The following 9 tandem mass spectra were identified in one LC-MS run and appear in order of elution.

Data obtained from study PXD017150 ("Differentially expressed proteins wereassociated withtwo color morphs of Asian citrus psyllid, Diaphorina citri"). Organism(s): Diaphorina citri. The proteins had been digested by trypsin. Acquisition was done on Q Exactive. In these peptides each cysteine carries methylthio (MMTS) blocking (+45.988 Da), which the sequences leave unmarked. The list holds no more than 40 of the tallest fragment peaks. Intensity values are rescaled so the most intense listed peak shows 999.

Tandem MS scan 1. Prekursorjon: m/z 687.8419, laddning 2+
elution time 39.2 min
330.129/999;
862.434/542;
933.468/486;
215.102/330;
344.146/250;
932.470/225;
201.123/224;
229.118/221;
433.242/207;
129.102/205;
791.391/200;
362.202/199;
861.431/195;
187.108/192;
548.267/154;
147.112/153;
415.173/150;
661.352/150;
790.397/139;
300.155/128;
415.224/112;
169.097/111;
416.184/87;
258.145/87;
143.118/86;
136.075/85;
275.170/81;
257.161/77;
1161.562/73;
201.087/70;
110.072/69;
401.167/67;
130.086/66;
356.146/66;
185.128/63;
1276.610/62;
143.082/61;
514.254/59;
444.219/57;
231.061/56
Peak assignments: y1-18 (129.10) | y1-17 (130.09) | internal AA (143.08) | y1 (147.11) | internal LA (185.13) | a2 (187.11) | internal AE (201.09) | internal DL-28 (201.12) | b2 (215.10) | internal DL (229.12) | internal DD (231.06) | y2-18 (257.16) | y2-17 (258.15) | y2 (275.17) | internal DLA (300.16) | b3 (330.13) | internal DDL (344.15) | y3 (362.20) | y4-18 (415.22) | y4 (433.24) | b5 (514.25) | y5 (548.27) | y6 (661.35) | y7 (790.40) | y8 (861.43) | y9 (932.47)
Likeliest peptide: VDDLAAELDASQK - very strong
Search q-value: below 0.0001

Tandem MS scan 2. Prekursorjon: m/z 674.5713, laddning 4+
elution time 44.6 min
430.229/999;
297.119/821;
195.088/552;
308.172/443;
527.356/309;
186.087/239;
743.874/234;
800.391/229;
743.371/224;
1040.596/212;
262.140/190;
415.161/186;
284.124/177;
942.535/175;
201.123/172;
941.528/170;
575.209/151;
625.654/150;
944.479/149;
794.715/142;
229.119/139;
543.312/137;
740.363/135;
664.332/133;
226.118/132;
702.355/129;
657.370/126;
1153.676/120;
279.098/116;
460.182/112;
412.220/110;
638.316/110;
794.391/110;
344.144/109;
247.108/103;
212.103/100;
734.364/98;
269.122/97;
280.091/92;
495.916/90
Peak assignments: internal GQ (186.09) | internal DL-28 (201.12) | internal NP (212.10) | internal DL (229.12) | y2 (262.14) | internal YD (279.10) | internal PAD (284.12) | b3-18 (297.12) | internal DLD (344.14) | y4-18 (412.22) | y4 (430.23) | b4-18 (460.18) | y13^3 (495.92) | y5 (543.31) | b5-18 (575.21) | y16^3 (625.65) | y13-18^2 (734.36) | y13^2 (743.37) | y13^2 iso1 (743.87) | y20^3 (794.39) | y14^2 (800.39) | y8 (944.48)
Likeliest peptide: EGQYDLDFKNPNSDKSQWLPADK - strong
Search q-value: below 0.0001

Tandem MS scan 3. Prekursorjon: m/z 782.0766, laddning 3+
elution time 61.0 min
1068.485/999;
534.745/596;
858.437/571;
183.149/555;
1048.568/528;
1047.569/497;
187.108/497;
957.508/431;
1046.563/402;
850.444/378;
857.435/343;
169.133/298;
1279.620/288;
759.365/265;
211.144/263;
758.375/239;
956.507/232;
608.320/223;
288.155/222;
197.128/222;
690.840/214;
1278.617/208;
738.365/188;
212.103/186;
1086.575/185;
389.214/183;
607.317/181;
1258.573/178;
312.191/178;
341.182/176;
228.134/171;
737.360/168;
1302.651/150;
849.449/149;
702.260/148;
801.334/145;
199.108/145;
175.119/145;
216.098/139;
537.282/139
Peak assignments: y4 (389.21) | y6 (607.32) | b7 (758.38) | y8 (849.45) | b8 (857.44) | b9 (956.51)
Likeliest peptide: KGSLEDQVVQTNPVLEAFGNAK - strong
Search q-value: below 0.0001

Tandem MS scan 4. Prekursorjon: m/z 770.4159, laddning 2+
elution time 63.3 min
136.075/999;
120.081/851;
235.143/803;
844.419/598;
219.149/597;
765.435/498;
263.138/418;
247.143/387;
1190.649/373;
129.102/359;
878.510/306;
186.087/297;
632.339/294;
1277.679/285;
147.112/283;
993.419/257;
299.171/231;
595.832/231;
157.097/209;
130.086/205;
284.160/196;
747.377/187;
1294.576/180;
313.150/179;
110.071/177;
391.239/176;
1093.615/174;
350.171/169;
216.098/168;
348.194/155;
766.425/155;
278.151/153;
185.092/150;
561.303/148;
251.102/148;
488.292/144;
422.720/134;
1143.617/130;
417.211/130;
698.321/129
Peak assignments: immonium F (120.08) | y1-18 (129.10) | y1-17 (130.09) | immonium Y (136.08) | y1 (147.11) | internal SP-28 (157.10) | internal SP (185.09) | internal SQ (216.10) | internal FV-28 (219.15) | a2 (235.14) | internal FV (247.14) | internal YS (251.10) | b2 (263.14) | y2 (278.15) | internal QIG (299.17) | internal PSQ (313.15) | b3 (350.17) | y3 (391.24) | y11^2 (595.83) | y7 (765.44) | y8 (878.51) | y10 (1093.62) | y11 (1190.65) | y12 (1277.68)
Likeliest peptide: VYSPSQIGAFVLMK - very strong
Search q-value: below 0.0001

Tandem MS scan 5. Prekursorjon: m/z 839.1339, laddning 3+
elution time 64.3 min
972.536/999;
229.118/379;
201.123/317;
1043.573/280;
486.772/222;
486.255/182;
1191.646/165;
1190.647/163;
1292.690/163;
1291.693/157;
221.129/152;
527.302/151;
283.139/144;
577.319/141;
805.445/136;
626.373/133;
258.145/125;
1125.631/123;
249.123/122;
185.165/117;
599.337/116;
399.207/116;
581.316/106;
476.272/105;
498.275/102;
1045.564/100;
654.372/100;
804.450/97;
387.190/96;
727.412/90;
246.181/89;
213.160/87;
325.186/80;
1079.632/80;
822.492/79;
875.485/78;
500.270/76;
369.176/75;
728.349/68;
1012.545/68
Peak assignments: internal VI-28 (185.17) | a2 (201.12) | internal VI (213.16) | internal TF-28 (221.13) | b2 (229.12) | y2 (246.18) | internal TF (249.12) | internal TGV (258.15) | internal PAN (283.14) | b4-18 (369.18) | b4 (387.19) | internal PGML (399.21) | y4 (476.27) | b5 (486.26) | y9^2 (486.77) | internal PGMLV (498.28) | y5 (577.32) | b6 (599.34) | b13-18^2 (654.37) | y7 (804.45) | y8 (875.49) | y9 (972.54) | b10 (1012.55) | y10 (1043.57) | b11 (1125.63) | y11 (1190.65) | y11 iso1 (1191.65) | y12 (1291.69) | y12 iso1 (1292.69)
Likeliest peptide: VETGVIKPGMLVTFAPANLTTEVK - very strong
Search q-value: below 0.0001

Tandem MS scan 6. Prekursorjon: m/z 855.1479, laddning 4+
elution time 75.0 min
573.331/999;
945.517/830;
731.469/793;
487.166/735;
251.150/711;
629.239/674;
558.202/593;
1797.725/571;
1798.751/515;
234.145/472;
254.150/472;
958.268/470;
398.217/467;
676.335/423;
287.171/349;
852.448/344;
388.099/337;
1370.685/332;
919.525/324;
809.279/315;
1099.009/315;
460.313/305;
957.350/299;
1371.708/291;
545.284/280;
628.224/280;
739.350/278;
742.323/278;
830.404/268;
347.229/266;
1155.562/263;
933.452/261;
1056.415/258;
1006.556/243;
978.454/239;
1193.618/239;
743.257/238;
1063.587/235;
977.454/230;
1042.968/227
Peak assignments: y2 (234.15) | y3 (347.23) | y4 (460.31) | y7 (731.47) | b7 (809.28) | y9 (919.53) | b8 (958.27) | y10 (1006.56) | y11 (1063.59)
Likeliest peptide: KEAESCDCLQGFQLTHSLGGGTGSGMGTLLISK - strong
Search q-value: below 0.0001

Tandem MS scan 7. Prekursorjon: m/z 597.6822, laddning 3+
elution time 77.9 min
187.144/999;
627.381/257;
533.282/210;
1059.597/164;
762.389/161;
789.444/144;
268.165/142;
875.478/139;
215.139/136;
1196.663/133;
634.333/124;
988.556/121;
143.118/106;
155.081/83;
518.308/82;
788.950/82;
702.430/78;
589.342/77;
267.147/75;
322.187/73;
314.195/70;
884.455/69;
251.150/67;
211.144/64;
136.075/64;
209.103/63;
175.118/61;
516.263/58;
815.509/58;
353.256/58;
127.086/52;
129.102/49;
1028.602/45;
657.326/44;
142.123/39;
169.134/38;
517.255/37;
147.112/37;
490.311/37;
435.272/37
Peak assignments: internal GP-28 (127.09) | internal GP (155.08) | y1 (175.12) | a2 (187.14) | internal HA (209.10) | internal PL (211.14) | b2 (215.14) | internal LH (251.15) | y4^2 (267.15) | internal LGP (268.17) | y2 (322.19) | internal LLHA (435.27) | y4-17 (516.26) | y4 (533.28) | y5 (634.33) | y6 (762.39) | y14^2 (788.95) | y7 (875.48) | y8 (988.56) | y9 (1059.60) | y10 (1196.66)
Likeliest peptide: TLGPLLHALLQTPNFR - very strong
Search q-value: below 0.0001

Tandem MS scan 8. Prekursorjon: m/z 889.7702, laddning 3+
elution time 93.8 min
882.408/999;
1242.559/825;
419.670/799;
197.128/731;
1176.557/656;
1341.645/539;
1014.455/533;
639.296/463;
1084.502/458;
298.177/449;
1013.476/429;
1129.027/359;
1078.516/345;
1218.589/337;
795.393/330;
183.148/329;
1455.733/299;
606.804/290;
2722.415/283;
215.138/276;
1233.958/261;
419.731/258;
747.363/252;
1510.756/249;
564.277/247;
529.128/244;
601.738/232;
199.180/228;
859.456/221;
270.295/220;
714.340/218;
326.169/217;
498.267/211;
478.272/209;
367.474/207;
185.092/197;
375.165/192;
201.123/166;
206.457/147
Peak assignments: b2-18 (197.13) | internal VT (201.12) | b2 (215.14) | b3-18 (298.18) | y5 (639.30) | y7 (795.39) | y8 (882.41) | y9 (1013.48) | y10 (1084.50) | y22^2 (1176.56) | y23-17^2 (1218.59) | y12 (1242.56) | y13 (1341.65)
Likeliest peptide: LTTPTYGDLNHLVSAAMSGVTTCLR - strong
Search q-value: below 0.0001

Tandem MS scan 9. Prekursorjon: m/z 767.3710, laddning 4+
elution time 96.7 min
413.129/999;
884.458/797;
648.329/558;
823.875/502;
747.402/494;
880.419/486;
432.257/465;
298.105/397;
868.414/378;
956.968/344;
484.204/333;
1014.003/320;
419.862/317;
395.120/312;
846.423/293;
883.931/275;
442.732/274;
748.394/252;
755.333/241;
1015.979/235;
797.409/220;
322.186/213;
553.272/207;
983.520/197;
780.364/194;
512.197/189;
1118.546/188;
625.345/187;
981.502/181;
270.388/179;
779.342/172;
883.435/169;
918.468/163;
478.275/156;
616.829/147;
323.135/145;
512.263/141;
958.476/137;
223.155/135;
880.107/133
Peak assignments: b3-18 (298.11) | internal AHI (322.19) | b4-18 (413.13) | y4 (432.26) | y8^2 (442.73) | b5-18 (512.20) | y6 (648.33) | y7 (747.40) | y22^3 (797.41) | y23^3 (846.42) | y16^2 (883.44) | y16^2 iso1 (883.93) | y8 (884.46) | y17^2 (956.97) | y9 (983.52)
Likeliest peptide: EGEDVFGVAHIFASFNDTFVHVTDLSGR - strong
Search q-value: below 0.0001